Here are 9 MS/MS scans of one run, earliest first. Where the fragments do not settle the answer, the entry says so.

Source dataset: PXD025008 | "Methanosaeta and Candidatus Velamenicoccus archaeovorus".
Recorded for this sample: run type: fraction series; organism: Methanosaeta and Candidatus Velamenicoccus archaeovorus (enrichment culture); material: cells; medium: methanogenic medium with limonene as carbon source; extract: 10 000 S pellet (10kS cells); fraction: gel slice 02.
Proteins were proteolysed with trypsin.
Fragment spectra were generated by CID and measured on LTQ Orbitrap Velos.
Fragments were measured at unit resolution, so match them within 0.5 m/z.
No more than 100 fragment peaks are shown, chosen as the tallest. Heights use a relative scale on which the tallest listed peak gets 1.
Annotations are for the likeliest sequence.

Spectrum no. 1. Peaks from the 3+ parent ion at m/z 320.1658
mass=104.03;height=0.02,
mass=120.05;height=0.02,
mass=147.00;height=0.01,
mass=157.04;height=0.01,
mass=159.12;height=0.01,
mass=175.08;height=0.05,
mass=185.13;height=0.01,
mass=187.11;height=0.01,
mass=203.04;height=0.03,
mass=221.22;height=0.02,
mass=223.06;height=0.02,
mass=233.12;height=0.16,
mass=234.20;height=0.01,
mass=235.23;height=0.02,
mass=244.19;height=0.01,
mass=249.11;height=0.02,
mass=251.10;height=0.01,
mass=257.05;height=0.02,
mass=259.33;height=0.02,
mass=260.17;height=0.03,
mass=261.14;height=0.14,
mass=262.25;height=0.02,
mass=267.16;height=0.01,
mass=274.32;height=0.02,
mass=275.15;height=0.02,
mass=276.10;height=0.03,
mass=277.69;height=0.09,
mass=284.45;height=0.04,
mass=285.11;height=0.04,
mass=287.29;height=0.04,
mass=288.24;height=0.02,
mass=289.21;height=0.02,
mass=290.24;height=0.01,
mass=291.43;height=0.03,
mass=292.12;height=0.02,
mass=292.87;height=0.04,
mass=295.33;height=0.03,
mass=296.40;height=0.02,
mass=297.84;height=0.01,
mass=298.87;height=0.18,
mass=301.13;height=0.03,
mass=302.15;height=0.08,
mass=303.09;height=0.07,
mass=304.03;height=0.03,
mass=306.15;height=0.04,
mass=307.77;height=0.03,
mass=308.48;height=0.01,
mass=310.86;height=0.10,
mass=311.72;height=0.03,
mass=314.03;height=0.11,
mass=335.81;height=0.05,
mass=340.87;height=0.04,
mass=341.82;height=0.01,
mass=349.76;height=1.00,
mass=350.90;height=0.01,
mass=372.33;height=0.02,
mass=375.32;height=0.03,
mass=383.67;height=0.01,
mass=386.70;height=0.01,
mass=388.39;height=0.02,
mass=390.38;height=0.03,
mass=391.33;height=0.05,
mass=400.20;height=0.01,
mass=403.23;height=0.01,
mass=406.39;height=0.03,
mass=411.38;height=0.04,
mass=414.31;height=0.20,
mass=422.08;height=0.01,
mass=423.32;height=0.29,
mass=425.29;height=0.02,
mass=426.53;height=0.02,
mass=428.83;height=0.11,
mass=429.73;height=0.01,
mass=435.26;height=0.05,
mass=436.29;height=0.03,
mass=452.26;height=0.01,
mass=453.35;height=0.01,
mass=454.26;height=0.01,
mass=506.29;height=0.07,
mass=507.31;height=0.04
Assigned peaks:
- 120.05: immonium F
- 175.08: y1
- 233.12: a2
- 261.14: b2
- 277.69: y5(2+)
- 349.76: y7(2+)
- 414.31: y8-H2O(2+)
- 423.32: y8(2+)
Best hit: LFSGAGHNR
ID confidence: very likely, 85%
Elemental formula: C41H63N15O12
Bonds covered: 4 of 8
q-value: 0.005

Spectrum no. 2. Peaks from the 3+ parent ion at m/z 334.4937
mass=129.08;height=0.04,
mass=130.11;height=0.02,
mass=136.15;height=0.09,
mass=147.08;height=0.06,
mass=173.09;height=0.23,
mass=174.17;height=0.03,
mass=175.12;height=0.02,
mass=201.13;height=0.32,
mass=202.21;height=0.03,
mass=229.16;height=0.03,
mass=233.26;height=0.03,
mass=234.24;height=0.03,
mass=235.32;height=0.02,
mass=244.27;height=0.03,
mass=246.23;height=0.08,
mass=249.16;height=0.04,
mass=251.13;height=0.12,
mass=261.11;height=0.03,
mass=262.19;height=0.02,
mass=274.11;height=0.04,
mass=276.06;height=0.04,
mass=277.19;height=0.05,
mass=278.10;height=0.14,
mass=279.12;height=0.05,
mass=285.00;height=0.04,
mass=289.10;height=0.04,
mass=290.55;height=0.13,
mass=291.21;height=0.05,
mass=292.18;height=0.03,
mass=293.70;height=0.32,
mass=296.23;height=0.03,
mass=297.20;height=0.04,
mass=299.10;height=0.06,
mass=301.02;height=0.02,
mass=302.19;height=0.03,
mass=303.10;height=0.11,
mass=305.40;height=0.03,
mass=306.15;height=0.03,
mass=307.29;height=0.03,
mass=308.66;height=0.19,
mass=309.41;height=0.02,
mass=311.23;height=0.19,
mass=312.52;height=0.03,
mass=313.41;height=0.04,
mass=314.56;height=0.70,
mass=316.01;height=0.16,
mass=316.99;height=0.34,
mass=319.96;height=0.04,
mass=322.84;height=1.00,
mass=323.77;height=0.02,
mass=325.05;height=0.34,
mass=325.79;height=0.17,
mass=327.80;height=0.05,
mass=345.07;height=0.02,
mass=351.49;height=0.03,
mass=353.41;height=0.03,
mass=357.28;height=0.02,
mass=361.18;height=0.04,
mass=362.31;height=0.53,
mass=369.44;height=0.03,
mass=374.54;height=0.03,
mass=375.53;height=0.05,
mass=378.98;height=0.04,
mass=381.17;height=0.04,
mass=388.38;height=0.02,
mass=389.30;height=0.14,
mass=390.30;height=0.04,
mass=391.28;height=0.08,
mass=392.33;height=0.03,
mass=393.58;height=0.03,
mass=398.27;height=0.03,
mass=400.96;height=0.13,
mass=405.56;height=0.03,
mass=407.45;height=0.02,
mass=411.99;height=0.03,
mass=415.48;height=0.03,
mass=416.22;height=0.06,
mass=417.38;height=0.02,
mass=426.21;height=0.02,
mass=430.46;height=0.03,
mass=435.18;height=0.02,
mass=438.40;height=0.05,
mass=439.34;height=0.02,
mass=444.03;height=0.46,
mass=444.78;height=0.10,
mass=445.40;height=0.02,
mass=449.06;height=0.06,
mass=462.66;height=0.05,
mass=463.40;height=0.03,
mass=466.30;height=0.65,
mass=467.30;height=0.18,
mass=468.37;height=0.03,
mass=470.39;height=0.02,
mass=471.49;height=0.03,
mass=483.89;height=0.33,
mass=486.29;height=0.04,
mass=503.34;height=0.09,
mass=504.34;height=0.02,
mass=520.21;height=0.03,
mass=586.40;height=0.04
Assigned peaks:
- 136.15: immonium Y
- 147.08: y1
- 246.23: y2
- 251.13: a2
- 293.70: y5(2+)
- 314.56: b5(2+)
- 362.31: y6(2+)
- 416.22: b3
- 417.38: b3 isotope
- 444.03: y7(2+)
- 586.40: y5
Best hit: DYHPDQVK
ID confidence: likely, 80%

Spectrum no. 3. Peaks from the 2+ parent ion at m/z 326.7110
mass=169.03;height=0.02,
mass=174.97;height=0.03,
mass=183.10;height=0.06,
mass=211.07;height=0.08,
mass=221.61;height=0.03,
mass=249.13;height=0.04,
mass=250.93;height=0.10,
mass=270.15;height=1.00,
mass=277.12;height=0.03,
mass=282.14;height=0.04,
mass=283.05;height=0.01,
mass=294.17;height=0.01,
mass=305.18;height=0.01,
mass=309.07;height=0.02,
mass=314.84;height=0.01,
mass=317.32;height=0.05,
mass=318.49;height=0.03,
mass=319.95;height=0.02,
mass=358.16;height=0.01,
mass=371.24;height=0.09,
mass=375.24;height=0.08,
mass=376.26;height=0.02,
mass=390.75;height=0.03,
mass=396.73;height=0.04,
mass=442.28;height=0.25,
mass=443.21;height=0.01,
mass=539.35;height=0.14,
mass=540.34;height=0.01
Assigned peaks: nothing assigned
Best hit: no confident match

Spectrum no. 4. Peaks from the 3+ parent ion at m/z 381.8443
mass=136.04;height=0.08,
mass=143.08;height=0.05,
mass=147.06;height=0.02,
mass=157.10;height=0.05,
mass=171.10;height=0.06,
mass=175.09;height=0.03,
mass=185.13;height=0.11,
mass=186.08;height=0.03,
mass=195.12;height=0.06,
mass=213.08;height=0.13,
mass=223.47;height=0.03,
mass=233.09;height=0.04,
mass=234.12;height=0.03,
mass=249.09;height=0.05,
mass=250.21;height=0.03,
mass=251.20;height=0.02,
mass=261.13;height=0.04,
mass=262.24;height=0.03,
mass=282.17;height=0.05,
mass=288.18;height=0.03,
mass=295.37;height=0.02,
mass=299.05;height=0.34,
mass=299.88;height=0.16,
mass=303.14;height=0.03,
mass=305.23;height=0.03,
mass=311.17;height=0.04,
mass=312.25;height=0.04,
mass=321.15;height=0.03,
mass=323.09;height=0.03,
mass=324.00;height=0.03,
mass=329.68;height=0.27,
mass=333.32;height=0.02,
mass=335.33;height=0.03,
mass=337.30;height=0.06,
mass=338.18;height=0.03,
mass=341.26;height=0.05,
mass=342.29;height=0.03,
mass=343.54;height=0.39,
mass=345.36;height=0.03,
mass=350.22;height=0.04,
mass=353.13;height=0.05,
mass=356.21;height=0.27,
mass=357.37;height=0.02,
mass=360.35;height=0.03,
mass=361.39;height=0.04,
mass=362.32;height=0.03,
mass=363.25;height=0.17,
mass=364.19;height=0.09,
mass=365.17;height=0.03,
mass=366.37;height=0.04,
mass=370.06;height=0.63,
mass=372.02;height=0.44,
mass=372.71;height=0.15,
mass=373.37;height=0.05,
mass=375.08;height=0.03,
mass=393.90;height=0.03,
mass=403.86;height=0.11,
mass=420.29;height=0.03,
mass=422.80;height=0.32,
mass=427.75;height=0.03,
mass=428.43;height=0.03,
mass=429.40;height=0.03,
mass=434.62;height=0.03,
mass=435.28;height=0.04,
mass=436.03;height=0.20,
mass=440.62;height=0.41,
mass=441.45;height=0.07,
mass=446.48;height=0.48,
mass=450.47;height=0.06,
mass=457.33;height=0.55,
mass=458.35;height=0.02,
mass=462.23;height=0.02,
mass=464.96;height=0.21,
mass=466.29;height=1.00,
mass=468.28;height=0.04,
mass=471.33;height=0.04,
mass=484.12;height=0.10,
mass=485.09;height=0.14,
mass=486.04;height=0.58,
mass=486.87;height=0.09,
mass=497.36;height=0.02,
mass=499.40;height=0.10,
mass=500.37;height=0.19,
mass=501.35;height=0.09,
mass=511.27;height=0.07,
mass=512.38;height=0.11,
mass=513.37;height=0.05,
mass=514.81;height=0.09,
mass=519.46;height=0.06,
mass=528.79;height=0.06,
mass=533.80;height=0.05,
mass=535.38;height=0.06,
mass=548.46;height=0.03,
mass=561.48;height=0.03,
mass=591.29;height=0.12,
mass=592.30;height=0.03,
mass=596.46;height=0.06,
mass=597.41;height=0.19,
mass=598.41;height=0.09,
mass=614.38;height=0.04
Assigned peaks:
- 175.09: y1
- 185.13: a2
- 213.08: b2
- 329.68: y5(2+)
- 343.54: y8(3+)
- 422.80: y6(2+)
- 446.48: y3
- 466.29: y7(2+)
- 485.09: b8(2+)
- 486.04: b4
- 486.87: b4 isotope
- 514.81: y8(2+)
Best hit: DPSWPDRDR
ID confidence: very likely, 95%
Elemental formula: C48H70N16O17
Bonds covered: 6 of 8
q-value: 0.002

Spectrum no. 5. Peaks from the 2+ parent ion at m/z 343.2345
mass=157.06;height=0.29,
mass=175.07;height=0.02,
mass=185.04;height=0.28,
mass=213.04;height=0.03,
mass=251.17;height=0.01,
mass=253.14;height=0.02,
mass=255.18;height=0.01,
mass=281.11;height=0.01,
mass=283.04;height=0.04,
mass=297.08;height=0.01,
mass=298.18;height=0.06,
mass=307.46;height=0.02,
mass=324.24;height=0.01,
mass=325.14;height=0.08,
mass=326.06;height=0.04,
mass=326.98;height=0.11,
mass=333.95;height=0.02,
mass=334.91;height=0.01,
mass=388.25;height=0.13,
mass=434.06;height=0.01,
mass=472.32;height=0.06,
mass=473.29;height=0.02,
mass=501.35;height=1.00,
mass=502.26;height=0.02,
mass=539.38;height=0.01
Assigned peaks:
- 157.06: a2
- 185.04: b2
- 298.18: b3
- 388.25: y4
- 501.35: y5
- 502.26: y5 isotope
- 539.38: b6
Best hit: AILGALK
ID confidence: likely, 75%

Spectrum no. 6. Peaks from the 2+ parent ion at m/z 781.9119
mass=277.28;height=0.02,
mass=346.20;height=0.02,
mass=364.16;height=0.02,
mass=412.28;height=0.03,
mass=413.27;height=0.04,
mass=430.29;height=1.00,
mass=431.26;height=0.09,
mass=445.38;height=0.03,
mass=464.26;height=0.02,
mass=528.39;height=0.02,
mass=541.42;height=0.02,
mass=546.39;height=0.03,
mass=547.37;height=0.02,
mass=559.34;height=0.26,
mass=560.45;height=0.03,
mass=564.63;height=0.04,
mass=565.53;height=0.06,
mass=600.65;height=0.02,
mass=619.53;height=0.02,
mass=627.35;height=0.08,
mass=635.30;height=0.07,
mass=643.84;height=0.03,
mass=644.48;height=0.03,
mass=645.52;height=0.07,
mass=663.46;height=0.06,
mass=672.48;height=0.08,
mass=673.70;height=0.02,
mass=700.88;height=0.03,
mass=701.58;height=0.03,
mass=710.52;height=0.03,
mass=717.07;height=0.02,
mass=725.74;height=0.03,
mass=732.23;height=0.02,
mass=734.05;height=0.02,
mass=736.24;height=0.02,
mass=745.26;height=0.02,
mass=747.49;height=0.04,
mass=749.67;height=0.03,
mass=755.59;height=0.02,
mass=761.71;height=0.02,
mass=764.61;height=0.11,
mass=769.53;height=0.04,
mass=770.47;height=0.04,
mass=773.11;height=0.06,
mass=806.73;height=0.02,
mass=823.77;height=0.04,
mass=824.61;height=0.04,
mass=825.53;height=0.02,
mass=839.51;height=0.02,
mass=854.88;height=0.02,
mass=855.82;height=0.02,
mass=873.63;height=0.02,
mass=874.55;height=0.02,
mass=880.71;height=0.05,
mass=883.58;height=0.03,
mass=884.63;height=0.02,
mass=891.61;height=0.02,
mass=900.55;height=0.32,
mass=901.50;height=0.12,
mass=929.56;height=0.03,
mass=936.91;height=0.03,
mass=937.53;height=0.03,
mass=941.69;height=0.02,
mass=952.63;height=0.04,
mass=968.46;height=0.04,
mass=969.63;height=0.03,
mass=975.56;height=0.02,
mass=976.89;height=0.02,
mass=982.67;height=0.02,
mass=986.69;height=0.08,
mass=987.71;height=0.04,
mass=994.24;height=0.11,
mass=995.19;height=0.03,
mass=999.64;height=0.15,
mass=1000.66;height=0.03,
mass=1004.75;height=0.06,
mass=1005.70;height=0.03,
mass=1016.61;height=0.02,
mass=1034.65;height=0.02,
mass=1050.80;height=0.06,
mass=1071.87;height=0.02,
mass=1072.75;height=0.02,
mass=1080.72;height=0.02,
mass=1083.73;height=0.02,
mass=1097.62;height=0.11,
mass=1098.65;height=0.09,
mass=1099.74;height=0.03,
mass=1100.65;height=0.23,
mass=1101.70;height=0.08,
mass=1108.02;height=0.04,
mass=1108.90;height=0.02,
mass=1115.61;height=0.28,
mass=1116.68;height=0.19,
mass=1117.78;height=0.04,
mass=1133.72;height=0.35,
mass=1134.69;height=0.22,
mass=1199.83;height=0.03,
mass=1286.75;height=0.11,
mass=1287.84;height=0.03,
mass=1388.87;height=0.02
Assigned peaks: nothing assigned
Best hit: no reliable match

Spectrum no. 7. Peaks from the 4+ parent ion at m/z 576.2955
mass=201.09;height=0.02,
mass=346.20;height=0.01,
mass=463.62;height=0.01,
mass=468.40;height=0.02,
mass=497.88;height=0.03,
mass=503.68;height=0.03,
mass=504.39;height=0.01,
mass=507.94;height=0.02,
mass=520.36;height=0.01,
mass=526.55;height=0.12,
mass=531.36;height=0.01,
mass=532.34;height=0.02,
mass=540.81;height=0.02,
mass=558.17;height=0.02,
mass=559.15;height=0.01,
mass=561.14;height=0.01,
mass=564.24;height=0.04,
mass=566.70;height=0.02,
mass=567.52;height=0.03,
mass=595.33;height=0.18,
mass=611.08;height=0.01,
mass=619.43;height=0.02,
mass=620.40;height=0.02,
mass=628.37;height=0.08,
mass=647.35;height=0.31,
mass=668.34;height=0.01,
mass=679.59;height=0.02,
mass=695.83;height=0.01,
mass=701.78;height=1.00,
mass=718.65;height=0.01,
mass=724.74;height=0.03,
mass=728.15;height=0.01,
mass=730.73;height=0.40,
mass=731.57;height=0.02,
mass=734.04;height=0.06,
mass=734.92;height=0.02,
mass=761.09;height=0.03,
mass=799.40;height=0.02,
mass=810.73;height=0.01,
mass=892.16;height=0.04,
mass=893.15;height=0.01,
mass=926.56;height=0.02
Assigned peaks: nothing assigned
Best hit: unidentified

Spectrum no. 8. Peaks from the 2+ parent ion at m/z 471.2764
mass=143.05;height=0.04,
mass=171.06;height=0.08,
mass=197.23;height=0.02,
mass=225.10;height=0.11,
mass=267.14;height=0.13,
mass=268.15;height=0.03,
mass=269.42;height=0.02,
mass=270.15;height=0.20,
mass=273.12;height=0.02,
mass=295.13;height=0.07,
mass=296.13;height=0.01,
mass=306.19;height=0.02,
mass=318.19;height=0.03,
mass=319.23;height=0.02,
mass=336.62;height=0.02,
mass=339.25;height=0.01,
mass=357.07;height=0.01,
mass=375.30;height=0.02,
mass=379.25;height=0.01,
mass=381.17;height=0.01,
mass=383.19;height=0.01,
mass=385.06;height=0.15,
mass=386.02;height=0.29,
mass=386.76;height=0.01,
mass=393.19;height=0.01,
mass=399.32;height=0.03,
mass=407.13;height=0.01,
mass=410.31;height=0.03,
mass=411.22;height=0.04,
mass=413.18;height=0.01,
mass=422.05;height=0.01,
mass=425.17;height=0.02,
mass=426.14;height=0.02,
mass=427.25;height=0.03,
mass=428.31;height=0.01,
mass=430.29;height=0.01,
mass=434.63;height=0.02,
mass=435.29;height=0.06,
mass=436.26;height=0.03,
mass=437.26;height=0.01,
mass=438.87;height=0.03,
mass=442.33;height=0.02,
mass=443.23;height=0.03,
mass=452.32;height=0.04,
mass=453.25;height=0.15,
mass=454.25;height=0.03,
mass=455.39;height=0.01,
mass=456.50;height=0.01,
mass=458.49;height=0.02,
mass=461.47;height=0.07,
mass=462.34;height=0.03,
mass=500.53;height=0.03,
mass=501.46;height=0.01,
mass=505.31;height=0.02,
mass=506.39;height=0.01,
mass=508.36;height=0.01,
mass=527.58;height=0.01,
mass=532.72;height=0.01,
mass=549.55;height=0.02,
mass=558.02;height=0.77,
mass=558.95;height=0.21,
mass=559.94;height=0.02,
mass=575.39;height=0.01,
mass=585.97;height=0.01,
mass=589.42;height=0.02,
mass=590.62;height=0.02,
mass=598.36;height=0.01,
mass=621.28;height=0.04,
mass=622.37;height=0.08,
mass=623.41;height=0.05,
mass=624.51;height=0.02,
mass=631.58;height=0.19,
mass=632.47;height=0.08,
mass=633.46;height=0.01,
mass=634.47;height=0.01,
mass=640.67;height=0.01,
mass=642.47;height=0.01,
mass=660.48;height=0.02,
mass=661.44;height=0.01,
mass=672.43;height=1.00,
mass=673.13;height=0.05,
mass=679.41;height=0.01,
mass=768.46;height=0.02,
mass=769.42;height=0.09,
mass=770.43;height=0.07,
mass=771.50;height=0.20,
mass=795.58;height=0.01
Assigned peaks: nothing assigned
Best hit: unknown

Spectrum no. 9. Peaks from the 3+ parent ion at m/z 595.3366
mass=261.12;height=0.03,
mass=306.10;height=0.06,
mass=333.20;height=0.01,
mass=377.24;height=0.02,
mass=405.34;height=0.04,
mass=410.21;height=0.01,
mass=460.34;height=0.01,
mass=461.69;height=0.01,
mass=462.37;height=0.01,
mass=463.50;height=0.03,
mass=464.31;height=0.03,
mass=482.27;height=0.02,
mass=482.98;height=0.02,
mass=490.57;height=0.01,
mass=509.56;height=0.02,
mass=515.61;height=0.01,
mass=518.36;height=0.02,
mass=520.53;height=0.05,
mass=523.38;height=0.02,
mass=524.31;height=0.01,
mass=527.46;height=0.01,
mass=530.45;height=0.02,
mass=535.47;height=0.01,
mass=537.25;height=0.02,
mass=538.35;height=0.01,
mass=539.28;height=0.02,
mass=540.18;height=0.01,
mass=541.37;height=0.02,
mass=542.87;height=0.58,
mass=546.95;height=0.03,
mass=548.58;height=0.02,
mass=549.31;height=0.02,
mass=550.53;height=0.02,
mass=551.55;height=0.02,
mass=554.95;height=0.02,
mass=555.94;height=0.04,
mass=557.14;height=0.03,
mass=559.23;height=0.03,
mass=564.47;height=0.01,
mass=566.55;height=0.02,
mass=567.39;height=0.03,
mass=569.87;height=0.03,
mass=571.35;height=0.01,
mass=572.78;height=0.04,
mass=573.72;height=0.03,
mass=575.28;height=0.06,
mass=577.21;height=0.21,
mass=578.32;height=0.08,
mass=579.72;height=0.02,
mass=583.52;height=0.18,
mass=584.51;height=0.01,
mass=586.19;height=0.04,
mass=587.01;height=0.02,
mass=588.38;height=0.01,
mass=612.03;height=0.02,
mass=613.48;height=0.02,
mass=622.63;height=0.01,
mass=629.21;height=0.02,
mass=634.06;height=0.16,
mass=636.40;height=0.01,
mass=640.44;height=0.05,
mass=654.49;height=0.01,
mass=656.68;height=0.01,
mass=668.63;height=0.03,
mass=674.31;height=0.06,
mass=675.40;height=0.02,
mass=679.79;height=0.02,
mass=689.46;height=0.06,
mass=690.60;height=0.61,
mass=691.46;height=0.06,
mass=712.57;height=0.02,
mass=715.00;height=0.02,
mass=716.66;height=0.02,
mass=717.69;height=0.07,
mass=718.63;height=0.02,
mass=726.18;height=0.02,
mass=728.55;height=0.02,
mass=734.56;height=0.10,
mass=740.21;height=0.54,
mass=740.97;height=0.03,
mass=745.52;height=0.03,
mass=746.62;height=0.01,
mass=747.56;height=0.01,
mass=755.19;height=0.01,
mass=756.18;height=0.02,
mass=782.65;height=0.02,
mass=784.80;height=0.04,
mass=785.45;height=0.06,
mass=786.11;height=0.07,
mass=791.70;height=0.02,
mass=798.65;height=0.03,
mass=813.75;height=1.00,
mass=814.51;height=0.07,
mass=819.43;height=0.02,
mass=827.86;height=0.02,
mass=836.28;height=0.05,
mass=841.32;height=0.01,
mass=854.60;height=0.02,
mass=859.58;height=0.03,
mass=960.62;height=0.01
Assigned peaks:
- 306.10: b3
- 405.34: b4
- 520.53: y9(2+)
- 542.87: y14(3+)
- 577.21: y10(2+)
- 634.06: y11(2+)
- 690.60: y12(2+)
- 740.21: y13(2+)
- 745.52: b7
- 746.62: b7 isotope
- 813.75: y14(2+)
- 819.43: b15(2+)
Best hit: SAFVINILEHASIIEK
ID confidence: very likely, 90%
Elemental formula: C82H134N20O24
Bonds covered: 7 of 15
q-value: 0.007